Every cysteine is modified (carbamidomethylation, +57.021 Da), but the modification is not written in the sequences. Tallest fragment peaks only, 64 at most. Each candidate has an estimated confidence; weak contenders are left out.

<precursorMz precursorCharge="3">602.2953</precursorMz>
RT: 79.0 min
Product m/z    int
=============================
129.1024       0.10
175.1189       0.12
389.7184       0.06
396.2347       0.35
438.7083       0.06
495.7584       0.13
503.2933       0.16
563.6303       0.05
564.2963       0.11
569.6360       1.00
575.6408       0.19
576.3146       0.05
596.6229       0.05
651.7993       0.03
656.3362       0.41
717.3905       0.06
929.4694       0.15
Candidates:
- RGLS[Phospho]PERPDVDLTNR, probability 0.90
Monoisotopic mass: 1803.8629 Da
Error: +0.7 ppm
Matched intensity: 84%
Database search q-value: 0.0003
From protein: Neurabin-1 (nab-1, H2KYW1)
Residues: 199-213
Stretches of unproven order: R1-S4, P5-R7, P8-D9, V10-D11, L12-N14
Identified fragments: 175.1189 y1, 389.7184 b7-H3PO4++, 396.2347 b4-H3PO4, 438.7083 b7++, 495.7584 b9-H3PO4++, 503.2933 y4, 569.6360 parent-H3PO4+++, 596.6229 parent-NH3+++, 651.7993 b11++, 656.3362 y11++, 717.3905 y6, 929.4694 y8

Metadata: The sample was obtained from Caenorhabditis elegans. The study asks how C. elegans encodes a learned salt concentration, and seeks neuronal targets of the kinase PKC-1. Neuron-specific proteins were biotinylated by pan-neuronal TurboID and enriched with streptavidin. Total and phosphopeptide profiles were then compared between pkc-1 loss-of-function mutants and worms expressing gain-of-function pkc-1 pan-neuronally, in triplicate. Conditions of this sample: material: whole animals, neuronal proteins labelled by TurboID; genotype: pan-neuronal pkc-1(A160E) gain of function; pan-neuronal TurboID; time: young adult; extract: streptavidin-enriched proteins, phosphopeptides. Cleavage enzyme: trypsin. MS2 spectra: HCD, acquired on Q Exactive HF.